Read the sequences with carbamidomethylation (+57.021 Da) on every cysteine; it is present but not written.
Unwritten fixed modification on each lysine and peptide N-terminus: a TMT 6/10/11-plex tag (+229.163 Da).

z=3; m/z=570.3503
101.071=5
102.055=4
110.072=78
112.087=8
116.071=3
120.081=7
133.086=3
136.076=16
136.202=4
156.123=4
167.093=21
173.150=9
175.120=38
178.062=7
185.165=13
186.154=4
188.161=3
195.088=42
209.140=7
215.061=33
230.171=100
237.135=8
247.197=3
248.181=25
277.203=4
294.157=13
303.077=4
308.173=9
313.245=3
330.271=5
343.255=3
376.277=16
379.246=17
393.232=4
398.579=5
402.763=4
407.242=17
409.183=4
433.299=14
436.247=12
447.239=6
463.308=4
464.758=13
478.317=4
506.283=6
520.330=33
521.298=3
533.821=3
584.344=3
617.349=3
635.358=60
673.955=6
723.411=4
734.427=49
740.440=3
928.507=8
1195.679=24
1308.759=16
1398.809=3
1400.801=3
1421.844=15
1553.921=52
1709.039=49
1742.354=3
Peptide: YQKSTELLIR (confidence 0.90)
Elemental formula: C72[13C]8H135N17[15N]2O21
Monoisotopic mass: 1708.0289 Da
Precursor mass error: +0.1 ppm
Intensity explained: 32%
Bonds covered: 7 of 9
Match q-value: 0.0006
Precursor neutral mass: 1708.029 Da
Ion assignments: 230.171 (whole tag), 1709.039 (prec), 175.120 (y1), 1195.679 (b6), 407.242 (y7-H2O++), 1308.759 (b7), 136.076 (Y immonium), 1421.844 (b8), 112.087 (R-NH3 immonium), 101.071 (Q immonium), 393.232 (b1), 102.055 (E immonium), 521.298 (b2), 533.821 (b5++)

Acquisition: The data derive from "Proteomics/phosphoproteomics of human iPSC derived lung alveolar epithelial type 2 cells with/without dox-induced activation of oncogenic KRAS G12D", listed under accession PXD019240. The sample comes from Homo sapiens. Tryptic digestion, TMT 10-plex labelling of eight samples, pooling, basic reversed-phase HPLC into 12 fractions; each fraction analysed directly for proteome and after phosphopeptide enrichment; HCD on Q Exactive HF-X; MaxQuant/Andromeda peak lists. The sample: strain: iPSC line with NKX2-1 GFP and SFTPC tdTomato reporters; material: iPSC-derived alveolar epithelial type 2 cells; genotype: doxycycline-inducible KRAS G12D in AAVS1; extract: whole proteome; tmt mix: doxycycline vs vehicle. The proteins underwent trypsin digestion. The instrument in this experiment was Q Exactive HF-X. Where isotope peaks gave a fragment's charge, it was converted to its singly charged m/z.